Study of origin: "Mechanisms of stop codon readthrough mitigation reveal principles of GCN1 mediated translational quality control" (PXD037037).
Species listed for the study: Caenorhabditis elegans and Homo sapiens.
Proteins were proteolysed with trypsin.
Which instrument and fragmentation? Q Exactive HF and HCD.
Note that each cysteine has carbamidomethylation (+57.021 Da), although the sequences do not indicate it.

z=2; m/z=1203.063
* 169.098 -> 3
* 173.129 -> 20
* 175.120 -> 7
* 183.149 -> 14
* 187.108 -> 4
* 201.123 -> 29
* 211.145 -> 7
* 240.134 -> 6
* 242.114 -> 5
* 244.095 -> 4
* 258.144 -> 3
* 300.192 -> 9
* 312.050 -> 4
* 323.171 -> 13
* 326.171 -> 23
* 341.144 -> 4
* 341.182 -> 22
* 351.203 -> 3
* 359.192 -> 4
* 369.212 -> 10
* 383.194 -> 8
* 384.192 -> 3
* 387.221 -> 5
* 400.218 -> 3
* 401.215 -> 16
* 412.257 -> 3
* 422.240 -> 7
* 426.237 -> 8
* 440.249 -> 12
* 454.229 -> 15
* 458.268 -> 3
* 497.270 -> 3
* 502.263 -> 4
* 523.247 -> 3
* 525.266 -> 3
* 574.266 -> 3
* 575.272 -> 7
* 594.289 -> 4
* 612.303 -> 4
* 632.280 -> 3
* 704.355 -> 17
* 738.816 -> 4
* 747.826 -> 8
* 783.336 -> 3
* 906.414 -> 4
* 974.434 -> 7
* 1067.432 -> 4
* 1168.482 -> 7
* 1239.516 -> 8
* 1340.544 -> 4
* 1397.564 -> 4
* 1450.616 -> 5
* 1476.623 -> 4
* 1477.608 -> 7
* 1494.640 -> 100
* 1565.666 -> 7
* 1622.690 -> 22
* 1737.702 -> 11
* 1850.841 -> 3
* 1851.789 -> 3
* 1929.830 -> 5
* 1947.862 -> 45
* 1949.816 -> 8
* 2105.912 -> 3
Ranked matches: no confident match